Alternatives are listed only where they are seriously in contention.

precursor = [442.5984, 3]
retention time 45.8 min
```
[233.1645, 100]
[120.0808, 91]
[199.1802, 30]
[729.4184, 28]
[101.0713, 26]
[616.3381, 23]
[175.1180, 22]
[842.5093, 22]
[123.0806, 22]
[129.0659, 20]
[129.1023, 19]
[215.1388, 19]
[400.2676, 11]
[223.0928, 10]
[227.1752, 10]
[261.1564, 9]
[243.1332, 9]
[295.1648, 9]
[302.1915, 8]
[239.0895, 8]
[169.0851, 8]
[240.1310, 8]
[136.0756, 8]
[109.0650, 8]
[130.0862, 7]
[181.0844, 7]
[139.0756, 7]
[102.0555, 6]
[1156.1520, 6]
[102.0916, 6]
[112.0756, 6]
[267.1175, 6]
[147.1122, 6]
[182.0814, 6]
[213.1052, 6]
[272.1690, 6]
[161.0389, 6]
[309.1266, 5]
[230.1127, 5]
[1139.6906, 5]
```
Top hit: GAELIIITDKPR, 0.99
PTMs: none
Calculated mass: 1324.7715 Da
Precursor error: +1.4 ppm
Bonds covered: 7 of 11
Protein: Glutamine--fructose-6-phosphate aminotransferase [isomerizing] (GFA1, B7G6T5)
Protein positions: 540-551
Taxon: Phaeodactylum tricornutum
Neutral mass: 1324.773 Da
Identified fragments: 101.0713 -> a2, 102.0555 -> imm(E), 129.0659 -> b2, 175.1180 -> y1, 230.1127 -> a3, 272.1690 -> y2, 400.2676 -> y3, 616.3381 -> y5, 729.4184 -> y6, 842.5093 -> y7

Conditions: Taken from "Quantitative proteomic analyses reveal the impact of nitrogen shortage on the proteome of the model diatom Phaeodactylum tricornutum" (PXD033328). The sample was sourced from Phaeodactylum tricornutum. The sample: strain: Pt1 CCMP2561; material: cells; time: 7 days. Proteins were cut into peptides with trypsin. The spectra come from Q Exactive HF, and fragmentation was by HCD.